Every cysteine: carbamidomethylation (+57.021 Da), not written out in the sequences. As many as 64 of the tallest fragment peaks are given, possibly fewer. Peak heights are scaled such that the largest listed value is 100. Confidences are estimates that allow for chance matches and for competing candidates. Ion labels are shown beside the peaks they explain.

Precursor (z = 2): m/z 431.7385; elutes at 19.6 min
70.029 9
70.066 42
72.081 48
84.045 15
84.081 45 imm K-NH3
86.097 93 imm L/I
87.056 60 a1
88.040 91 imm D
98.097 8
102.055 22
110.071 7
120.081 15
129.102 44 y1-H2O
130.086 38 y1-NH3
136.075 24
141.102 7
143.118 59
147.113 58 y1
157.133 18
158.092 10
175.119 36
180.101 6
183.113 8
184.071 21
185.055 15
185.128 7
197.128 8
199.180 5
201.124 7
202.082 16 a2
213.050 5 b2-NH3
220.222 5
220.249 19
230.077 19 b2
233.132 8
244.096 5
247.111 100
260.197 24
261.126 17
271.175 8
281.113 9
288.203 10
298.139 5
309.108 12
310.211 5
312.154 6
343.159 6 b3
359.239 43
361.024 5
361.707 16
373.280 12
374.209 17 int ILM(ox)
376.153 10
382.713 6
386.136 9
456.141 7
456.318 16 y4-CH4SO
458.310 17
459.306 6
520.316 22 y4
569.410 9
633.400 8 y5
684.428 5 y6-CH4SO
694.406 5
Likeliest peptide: NDLILM(ox)K
Confidence: 80%
Next best: something else (20%)
Observed mass: 861.462 Da

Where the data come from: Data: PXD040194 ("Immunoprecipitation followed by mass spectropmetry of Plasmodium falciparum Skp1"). The origin of the sample is Plasmodium falciparum 3D7. Proteins were proteolysed with trypsin. Acquisition: HCD on Q Exactive HF.